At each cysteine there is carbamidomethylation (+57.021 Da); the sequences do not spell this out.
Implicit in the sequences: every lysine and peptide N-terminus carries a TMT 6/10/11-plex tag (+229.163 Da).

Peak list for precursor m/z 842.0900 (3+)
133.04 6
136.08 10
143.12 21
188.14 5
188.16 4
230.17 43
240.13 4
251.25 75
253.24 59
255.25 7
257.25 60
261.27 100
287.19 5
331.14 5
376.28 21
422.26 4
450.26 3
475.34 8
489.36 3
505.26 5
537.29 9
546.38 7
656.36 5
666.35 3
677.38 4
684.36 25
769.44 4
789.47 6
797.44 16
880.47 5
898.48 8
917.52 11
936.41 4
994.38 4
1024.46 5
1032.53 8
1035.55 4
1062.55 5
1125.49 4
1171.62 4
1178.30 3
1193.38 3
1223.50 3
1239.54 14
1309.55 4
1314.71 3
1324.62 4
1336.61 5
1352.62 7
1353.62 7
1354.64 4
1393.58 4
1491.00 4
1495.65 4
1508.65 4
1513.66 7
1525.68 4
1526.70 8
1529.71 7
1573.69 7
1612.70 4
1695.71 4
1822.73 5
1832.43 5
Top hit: GYSFITYCDRDGANEAVK, probability 99%
Modifications: only the fixed ones | Error: +0.5 ppm | Explained intensity: 29% | Backbone bonds with an ion: 12 of 17 | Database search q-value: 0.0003 | Source protein: Heterogeneous nuclear ribonucleoprotein R (MGAL_10B033442, A0A8B6EPK5) | Residues: 199-216
Fragment assignments: 376.28: y1, 475.34: y2, 546.38: y3, 789.47: y5, 917.52: y7, 287.19: b1, 450.26: b2, 537.29: b3, 684.36: b4, 797.44: b5, 898.48: b6, 1336.61: b9, 1171.62: y9-NH3, 666.35: b4-H2O, 880.47: b6-H2O, 422.26: a2, 656.36: a4, 769.44: a5, 133.04: imm C(cam), 136.08: imm Y, 230.17: tag ion

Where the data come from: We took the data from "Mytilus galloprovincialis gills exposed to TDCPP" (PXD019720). The sample under study is from Mytilus galloprovincialis. Sample details: run type: fraction series; material: gills; mixed conditions: control, solvent control (acetone) and TDCPP 10 µg/L at 7 and 28 days; extract: high pH reversed-phase peptide fraction; fraction: fraction 5. Digestion: trypsin. Run on LTQ Orbitrap Elite.